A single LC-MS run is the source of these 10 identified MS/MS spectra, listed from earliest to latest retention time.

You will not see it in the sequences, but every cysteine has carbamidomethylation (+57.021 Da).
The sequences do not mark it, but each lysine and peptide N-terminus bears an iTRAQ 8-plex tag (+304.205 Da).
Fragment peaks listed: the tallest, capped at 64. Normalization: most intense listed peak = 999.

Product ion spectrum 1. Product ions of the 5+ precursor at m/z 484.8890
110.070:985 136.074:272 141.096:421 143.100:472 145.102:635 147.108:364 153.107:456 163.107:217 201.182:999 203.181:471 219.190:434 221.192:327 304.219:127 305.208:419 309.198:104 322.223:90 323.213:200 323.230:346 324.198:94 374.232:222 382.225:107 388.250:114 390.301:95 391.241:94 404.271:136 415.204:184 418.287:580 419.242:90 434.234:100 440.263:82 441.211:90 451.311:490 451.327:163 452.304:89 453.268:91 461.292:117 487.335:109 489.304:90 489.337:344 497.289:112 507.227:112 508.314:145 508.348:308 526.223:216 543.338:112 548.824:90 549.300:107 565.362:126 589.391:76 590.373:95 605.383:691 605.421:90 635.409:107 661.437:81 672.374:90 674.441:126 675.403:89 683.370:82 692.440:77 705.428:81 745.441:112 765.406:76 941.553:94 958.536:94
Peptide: IAQGAKPGEGGQLPGK - 0.90
Precursor mass error: -9.4 ppm
Ions assigned: 305.208 is cleaved tag | 390.301 is a1 | 418.287 is b1 | 451.311 is y1 | 489.337 is b2 | 589.391 is a3 | 605.383 is y3 | 745.441 is b5

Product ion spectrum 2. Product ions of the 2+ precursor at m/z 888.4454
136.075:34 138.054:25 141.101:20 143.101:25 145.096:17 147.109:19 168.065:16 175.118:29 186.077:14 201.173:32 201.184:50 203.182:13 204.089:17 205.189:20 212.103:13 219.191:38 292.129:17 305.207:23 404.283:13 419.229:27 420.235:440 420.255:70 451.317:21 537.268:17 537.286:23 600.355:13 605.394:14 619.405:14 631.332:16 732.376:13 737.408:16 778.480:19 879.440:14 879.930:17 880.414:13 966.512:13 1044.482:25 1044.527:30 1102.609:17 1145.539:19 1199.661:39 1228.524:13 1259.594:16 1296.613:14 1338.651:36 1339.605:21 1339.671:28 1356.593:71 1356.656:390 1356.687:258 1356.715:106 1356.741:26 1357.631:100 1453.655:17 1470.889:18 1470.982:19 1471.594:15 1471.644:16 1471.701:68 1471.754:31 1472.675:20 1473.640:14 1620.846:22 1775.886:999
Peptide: DPNTGSYSISFQR - 0.99
Precursor mass error: -1.7 ppm
Ions assigned: 136.075 is imm(Y) | 175.118 is y1 | 420.235 is b1 | 537.286 is y4 | 631.332 is b3 | 732.376 is b4 | 737.408 is y6 | 879.440 is p-18^2 | 879.930 is p-17^2 | 1044.527 is y9 | 1145.539 is y10 | 1259.594 is y11 | 1338.651 is y12-18 | 1339.605 is y12-17 | 1356.656 is y12 | 1775.886 is p

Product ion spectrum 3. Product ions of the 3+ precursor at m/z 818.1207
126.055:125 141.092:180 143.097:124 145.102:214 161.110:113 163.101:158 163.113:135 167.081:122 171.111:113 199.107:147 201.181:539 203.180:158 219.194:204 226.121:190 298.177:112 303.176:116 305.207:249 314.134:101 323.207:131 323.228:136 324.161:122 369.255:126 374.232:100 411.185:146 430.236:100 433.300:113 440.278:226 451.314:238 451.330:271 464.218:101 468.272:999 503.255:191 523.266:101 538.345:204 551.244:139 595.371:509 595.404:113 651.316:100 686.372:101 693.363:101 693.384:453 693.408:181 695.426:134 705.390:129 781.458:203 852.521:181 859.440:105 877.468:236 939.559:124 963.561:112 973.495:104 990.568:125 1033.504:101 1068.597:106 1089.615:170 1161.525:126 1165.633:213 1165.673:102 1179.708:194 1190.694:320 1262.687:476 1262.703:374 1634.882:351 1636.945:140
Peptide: YPQPSLVTPPESASVGSK - 0.99
Precursor mass error: -2.8 ppm | Protein match: Glutathione S-transferase (Ahy_B09g099553, A0A444XU46) | Position in protein: 84-101
Ions assigned: 298.177 is int PSL | 314.134 is int PES | 411.185 is int PPES | 440.278 is a1 | 451.314 is y1 | 468.272 is b1 | 538.345 is y2 | 595.371 is y3 | 693.384 is b3 | 781.458 is y5 | 852.521 is y6 | 877.468 is b5 | 939.559 is y7 | 990.568 is b6 | 1068.597 is y8 | 1089.615 is b7 | 1165.633 is y9 | 1190.694 is b8 | 1262.687 is y10

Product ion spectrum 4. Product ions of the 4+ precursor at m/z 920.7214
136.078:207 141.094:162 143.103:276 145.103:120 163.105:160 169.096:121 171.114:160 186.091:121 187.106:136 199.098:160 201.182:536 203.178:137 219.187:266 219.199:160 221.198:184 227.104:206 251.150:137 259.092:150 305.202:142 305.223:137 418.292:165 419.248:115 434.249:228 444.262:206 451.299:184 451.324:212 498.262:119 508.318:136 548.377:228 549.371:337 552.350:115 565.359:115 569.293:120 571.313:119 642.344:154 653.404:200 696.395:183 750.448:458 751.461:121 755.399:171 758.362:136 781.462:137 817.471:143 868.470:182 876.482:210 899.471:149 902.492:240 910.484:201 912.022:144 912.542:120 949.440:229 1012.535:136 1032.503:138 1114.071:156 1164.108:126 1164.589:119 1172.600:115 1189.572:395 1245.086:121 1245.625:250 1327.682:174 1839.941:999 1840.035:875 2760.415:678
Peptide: EHANQQVTDGMLLHANYVYPENTPTTK - 0.90
Precursor mass error: +0.1 ppm
Ions assigned: 136.078 is imm(Y) | 434.249 is b1 | 451.324 is y1 | 552.350 is y2 | 571.313 is b2 | 642.344 is b3 | 653.404 is y3 | 750.448 is y4 | 758.362 is b11^2 | 1032.503 is b16^2 | 1245.086 is b19^2

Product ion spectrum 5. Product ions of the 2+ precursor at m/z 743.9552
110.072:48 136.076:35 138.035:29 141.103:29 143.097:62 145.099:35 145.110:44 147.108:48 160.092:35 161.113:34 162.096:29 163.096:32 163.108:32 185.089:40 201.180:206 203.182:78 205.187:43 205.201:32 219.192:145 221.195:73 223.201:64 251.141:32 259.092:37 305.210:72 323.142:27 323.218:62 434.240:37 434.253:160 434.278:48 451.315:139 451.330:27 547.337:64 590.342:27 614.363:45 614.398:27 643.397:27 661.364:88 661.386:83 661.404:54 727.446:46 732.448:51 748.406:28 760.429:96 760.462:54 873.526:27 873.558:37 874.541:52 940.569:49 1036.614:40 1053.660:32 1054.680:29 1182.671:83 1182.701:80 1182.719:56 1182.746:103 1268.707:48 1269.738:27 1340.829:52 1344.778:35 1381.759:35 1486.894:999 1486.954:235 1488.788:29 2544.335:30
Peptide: ELNVLYK - 0.90
Precursor mass error: -3.9 ppm
Ions assigned: 136.076 is imm(Y) | 305.210 is cleaved tag | 434.253 is b1 | 451.315 is y1 | 547.337 is b2 | 661.386 is b3 | 732.448 is a4 | 760.462 is b4 | 873.526 is b5 | 940.569 is y5 | 1036.614 is b6 | 1053.660 is y6 | 1486.894 is p

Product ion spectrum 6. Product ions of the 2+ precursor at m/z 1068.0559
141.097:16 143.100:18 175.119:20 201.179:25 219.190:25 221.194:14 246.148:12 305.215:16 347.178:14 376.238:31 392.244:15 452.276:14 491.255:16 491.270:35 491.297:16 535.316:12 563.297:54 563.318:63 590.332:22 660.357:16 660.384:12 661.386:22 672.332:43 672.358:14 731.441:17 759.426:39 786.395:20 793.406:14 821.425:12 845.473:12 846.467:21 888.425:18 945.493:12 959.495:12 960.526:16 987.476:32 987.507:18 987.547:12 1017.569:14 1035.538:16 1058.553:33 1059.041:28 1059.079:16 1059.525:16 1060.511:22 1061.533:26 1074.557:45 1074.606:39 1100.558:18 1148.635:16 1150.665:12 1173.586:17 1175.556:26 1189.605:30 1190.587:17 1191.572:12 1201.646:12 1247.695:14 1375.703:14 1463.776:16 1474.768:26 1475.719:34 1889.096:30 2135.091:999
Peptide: ADVACLTIVTDGGSAGPAR - 0.90
Precursor mass error: -1.1 ppm | Protein match: Peptidase A1 domain-containing protein (Ahy_A06g028668, A0A445CRD5) | Position in protein: 416-434
Ions assigned: 175.119 is y1 | 305.215 is cleaved tag | 491.270 is b2 | 661.386 is b4 | 672.332 is y8 | 821.425 is b5 | 888.425 is y10 | 987.476 is y11 | 1035.538 is b7 | 1059.041 is p-18^2 | 1059.525 is p-17^2 | 1100.558 is y12 | 1148.635 is b8 | 1247.695 is b9 | 1463.776 is b11

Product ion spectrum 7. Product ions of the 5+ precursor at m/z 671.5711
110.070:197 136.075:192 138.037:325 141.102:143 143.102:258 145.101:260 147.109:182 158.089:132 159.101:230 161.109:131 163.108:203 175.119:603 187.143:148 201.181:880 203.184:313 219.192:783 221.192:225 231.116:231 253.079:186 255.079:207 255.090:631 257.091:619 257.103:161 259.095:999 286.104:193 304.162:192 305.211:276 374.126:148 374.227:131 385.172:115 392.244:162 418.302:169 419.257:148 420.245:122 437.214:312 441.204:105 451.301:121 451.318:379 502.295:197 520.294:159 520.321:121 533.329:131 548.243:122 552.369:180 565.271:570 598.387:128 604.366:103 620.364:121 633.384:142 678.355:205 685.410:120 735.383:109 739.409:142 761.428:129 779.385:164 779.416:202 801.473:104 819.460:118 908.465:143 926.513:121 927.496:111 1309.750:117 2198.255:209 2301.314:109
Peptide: SQLEKDEKEESLVFTLQFDR - 0.99
Precursor mass error: -2.7 ppm
Ions assigned: 158.089 is y1-17 | 175.119 is y1 | 305.211 is cleaved tag | 392.244 is b1 | 437.214 is y3 | 502.295 is b2-18 | 548.243 is y4-17 | 565.271 is y4 | 633.384 is b3 | 678.355 is y5 | 739.409 is b11^3 | 908.465 is y7-18 | 1309.750 is b6

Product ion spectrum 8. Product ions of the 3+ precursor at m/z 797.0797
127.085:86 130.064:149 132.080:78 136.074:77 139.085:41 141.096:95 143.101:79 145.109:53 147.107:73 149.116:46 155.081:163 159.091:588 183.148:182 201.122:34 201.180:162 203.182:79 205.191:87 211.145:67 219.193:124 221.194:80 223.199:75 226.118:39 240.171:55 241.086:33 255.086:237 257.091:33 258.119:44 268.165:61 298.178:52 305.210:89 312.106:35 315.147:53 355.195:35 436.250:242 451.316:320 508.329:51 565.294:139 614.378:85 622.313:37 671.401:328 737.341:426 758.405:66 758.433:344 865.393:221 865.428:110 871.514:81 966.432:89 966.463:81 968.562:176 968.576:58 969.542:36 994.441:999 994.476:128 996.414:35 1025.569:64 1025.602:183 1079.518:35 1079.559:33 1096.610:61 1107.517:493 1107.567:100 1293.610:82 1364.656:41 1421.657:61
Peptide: MEGDQEIWAGPLSGYK - 0.99
Precursor mass error: -3.0 ppm
Ions assigned: 127.085 is int GP-28 | 136.074 is imm(Y) | 155.081 is int GP | 159.091 is imm(W) | 183.148 is int PL-28 | 201.122 is int LS | 211.145 is int PL | 226.118 is int AGP | 268.165 is int GPL | 305.210 is cleaved tag | 315.147 is int WAG | 355.195 is int GPLS | 436.250 is b1 | 451.316 is y1 | 565.294 is b2 | 614.378 is y2 | 622.313 is b3 | 671.401 is y3 | 737.341 is b4 | 758.433 is y4 | 865.393 is b5 | 871.514 is y5 | 968.576 is y6 | 994.441 is b6 | 1025.602 is y7 | 1096.610 is y8 | 1107.517 is b7 | 1293.610 is b8 | 1364.656 is b9 | 1421.657 is b10

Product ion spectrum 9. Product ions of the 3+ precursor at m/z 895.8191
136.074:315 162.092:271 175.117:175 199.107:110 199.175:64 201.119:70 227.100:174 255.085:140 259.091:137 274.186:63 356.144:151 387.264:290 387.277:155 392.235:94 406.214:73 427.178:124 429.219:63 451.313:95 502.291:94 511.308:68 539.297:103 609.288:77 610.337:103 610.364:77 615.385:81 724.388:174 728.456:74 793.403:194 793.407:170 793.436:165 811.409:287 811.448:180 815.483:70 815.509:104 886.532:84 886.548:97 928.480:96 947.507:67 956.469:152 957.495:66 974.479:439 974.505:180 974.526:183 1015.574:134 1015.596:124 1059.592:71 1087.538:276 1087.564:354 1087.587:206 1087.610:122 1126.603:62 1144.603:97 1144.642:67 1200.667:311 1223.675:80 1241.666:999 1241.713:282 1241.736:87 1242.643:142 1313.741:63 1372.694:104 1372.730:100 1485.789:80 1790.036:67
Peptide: SFANSYLLLMPEEASLLDLVR - 0.99
Precursor mass error: -1.8 ppm | Protein match: RRM domain-containing protein (Ahy_B05g079566, A0A444ZAA2) | Position in protein: 8-28
Ions assigned: 136.074 is imm(Y) | 175.117 is y1 | 199.107 is int PE-28 | 227.100 is int PE | 259.091 is int EE | 274.186 is y2 | 356.144 is int PEE | 387.277 is y3 | 392.235 is b1 | 427.178 is int PEEA | 502.291 is y4 | 511.308 is a2 | 610.337 is b3 | 615.385 is y5 | 724.388 is b4 | 728.456 is y6 | 793.407 is b5-18 | 811.409 is b5 | 815.509 is y7 | 886.532 is y8 | 956.469 is b6-18 | 974.479 is b6 | 1015.574 is y9 | 1087.564 is b7 | 1126.603 is y10-18 | 1144.603 is y10 | 1200.667 is b8 | 1223.675 is y11-18 | 1241.666 is y11 | 1313.741 is b9 | 1372.730 is y12 | 1485.789 is y13

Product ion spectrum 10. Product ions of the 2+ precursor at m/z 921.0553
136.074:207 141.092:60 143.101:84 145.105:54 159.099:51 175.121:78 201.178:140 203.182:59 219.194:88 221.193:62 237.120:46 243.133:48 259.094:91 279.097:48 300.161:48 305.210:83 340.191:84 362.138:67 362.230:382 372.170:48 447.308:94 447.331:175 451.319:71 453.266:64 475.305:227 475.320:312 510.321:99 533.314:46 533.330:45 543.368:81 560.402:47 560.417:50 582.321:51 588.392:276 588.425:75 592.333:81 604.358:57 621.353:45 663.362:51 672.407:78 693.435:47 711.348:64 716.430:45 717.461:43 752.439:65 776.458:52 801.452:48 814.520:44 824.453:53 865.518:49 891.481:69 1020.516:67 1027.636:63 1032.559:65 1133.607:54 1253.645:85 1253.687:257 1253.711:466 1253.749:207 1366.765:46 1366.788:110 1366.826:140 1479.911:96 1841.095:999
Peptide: GILPEILEELLAAR - 0.99
Precursor mass error: -0.9 ppm
Ions assigned: 175.121 is y1 | 300.161 is y3-17 | 362.230 is b1 | 447.331 is a2 | 475.320 is b2 | 543.368 is y5 | 560.402 is a3 | 588.392 is b3 | 672.407 is y6 | 801.452 is y7 | 1253.711 is y11 | 1366.788 is y12

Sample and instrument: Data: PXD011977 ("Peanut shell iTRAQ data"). The sample is from Arachis hypogaea. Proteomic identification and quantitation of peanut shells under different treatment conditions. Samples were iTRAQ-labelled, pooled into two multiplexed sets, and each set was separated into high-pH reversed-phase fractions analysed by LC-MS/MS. Sample conditions: run type: fraction series; material: shell; extract: high-pH reversed-phase peptide fraction; itraq channels: mixed treatment conditions. Protein cleavage by trypsin. Note that the instrument was TripleTOF 5600.